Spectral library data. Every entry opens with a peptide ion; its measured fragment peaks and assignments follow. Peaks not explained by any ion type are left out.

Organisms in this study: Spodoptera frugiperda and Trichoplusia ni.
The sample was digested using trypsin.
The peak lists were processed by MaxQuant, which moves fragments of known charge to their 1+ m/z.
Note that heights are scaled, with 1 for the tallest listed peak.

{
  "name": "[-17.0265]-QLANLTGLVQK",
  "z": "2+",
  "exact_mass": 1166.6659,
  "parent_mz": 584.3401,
  "MZ": [129.102, 130.086, 147.112, 186.088, 197.128, 257.162, 258.145, 275.171, 374.241, 410.203, 523.289, 544.349, 645.397],
  "intensity": [0.072, 0.081, 0.310, 0.113, 0.154, 0.124, 0.311, 0.166, 0.154, 0.303, 0.361, 0.520, 1.000],
  "label": ["y1-H2O", "y1-NH3", "y1", "int. AN", "a2", "y2-H2O", "y2-NH3", "y2", "y3", "b4", "b5", "y5", "y6"]
}
Certainty: confident, 99%

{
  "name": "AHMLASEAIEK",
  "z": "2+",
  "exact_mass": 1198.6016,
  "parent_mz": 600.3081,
  "MZ": [129.102, 130.086, 147.113, 181.109, 209.104, 258.144, 269.108, 276.156, 340.145, 359.158, 382.190, 389.242, 453.229, 460.276, 524.267, 676.354, 740.340, 747.389, 811.379, 860.471, 924.456, 973.498, 991.513, 1128.574],
  "intensity": [0.112, 0.085, 0.182, 0.174, 1.000, 0.172, 0.028, 0.149, 0.656, 0.024, 0.027, 0.083, 0.134, 0.076, 0.089, 0.121, 0.085, 0.320, 0.214, 0.571, 0.036, 0.082, 0.933, 0.316],
  "label": ["y1-H2O", "y1-NH3", "y1", "a2", "b2", "y2-H2O", "int. HM", "y2", "b3", "int. ASEA", "int. HML", "y3", "b4", "y4", "b5", "y6", "b7", "y7", "b8", "y8", "b9", "y9-H2O", "y9", "y10"]
}
Certainty: confident, 99%

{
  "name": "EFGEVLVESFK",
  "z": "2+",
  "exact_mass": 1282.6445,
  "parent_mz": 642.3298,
  "MZ": [120.081, 129.102, 130.086, 147.112, 159.076, 185.165, 187.072, 213.160, 229.117, 249.124, 259.108, 277.118, 286.139, 294.182, 316.128, 334.141, 342.205, 381.213, 399.224, 445.170, 463.181, 492.245, 510.255, 544.241, 609.324, 657.324, 722.409, 821.477, 950.519, 1007.540],
  "intensity": [0.208, 0.024, 0.015, 0.108, 0.026, 0.017, 0.590, 0.085, 0.065, 0.699, 0.323, 0.088, 0.152, 0.144, 0.030, 0.085, 0.021, 0.334, 0.022, 0.282, 0.036, 0.119, 0.427, 0.112, 0.593, 0.020, 1.000, 0.773, 0.118, 0.864],
  "label": ["Imm-F", "y1-H2O", "y1-NH3", "y1", "int. GE-CO", "int. VL-CO", "int. GE", "int. VL", "int. EV", "a2", "b2-H2O", "b2", "int. GEV", "y2", "b3-H2O", "b3", "int. EVL", "y3", "int. GEVL", "b4-H2O", "b4", "y4-H2O", "y4", "b5-H2O", "y5", "b6-H2O", "y6", "y7", "y8", "y9"]
}
Certainty: confident, 99%

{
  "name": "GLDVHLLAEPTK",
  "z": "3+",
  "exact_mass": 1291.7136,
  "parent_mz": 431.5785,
  "MZ": [129.103, 130.087, 143.118, 147.113, 171.113, 199.108, 223.156, 237.134, 248.161, 251.150, 327.205, 345.214, 352.162, 364.233, 445.758, 456.246, 465.246, 474.256, 504.298, 545.296, 658.379, 771.460, 908.521, 1122.612],
  "intensity": [0.096, 0.083, 1.000, 0.148, 0.148, 0.025, 0.073, 0.071, 0.089, 0.105, 0.050, 0.561, 0.500, 0.021, 0.041, 0.076, 0.258, 0.054, 0.059, 0.184, 0.447, 0.495, 0.691, 0.340],
  "label": ["y1-H2O", "y1-NH3", "a2", "y1", "b2", "int. PT", "int. HL-CO", "int. VH", "y2", "int. HL", "y3-H2O", "y3", "int. DVH", "int. HLL", "y8-H2O++", "y4-H2O", "int. LDVH", "y4", "y9++", "y5", "y6", "y7", "y8", "y10"]
}
Certainty: confident, 99%